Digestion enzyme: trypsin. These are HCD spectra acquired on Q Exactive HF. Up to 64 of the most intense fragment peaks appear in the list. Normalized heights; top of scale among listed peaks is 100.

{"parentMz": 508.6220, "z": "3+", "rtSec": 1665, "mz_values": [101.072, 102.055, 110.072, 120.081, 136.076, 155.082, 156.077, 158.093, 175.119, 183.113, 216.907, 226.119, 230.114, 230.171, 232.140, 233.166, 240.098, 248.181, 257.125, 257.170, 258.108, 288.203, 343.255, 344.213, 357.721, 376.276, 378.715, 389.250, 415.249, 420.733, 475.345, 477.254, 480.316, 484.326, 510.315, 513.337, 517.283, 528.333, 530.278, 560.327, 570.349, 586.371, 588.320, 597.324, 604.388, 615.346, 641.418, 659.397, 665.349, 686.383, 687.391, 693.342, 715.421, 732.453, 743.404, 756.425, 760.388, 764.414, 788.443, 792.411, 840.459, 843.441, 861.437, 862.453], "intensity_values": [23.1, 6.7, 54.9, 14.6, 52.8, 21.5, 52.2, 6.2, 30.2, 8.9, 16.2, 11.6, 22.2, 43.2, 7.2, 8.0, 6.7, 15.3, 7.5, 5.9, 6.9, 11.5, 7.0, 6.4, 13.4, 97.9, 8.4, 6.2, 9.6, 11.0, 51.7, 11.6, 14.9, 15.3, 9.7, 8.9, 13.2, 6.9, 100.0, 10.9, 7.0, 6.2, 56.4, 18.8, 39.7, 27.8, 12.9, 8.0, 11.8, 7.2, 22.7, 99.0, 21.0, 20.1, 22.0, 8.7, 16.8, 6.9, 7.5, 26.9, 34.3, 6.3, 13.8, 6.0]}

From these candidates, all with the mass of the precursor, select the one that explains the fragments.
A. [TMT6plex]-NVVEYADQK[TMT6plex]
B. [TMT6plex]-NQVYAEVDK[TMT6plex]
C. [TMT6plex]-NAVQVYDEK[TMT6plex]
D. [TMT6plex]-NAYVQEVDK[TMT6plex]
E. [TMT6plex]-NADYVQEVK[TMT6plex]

Best fit: E
Count the b and y ions that match: 2 for A, 3 for B, 3 for C, 3 for D and 9 for E.

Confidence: firm, 99%
Annotated peaks: 101.07 -> immonium Q; 102.06 -> immonium E; 136.08 -> immonium Y; 230.11 -> internal QE-CO; 230.17 -> intact tag; 240.10 -> internal QE-H2O; 258.11 -> internal QE; 344.21 -> b1; 357.72 -> y4-H2O++; 376.28 -> y1; 415.25 -> b2; 475.35 -> y2; 530.28 -> b3; 604.39 -> y3; 665.35 -> a4; 693.34 -> b4; 715.42 -> y4-NH3; 732.45 -> y4; 764.41 -> a5; 792.41 -> b5